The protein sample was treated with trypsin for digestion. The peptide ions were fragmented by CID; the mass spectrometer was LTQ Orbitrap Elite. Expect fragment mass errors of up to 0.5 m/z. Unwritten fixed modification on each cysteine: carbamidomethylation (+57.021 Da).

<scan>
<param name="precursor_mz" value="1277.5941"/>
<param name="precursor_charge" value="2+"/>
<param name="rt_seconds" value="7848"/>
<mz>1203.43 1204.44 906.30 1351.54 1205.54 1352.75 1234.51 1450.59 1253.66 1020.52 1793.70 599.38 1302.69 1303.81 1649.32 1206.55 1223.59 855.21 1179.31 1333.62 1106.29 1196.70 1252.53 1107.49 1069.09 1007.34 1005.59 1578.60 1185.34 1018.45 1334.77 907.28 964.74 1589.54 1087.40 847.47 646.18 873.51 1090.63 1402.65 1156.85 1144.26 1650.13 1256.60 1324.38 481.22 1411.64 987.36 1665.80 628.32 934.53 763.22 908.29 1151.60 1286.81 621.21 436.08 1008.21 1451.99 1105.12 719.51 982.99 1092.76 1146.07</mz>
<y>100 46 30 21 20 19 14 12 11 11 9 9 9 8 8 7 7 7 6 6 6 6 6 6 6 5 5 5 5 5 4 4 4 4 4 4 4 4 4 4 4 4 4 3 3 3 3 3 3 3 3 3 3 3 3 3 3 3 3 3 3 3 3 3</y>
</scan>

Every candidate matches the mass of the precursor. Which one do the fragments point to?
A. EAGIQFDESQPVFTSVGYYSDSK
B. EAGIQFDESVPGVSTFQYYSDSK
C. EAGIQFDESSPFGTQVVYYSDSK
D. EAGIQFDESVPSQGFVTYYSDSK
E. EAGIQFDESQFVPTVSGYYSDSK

Answer: E

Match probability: 99%
Fragment ions: y4 436.08, b5-H2O 481.22, y5 599.38, b6-H2O 628.32, b6 646.18, y8 906.30, y8 iso1 907.28, y9-H2O 987.36, b10-H2O 1087.40, y10 1106.29, y11 1203.43, y11 iso1 1204.44, b11-H2O 1234.51, b11 1252.53, y12 1302.69, y12 iso1 1303.81, b12-H2O 1333.62, b12-H2O iso1 1334.77, b12 1351.54, y16 1793.70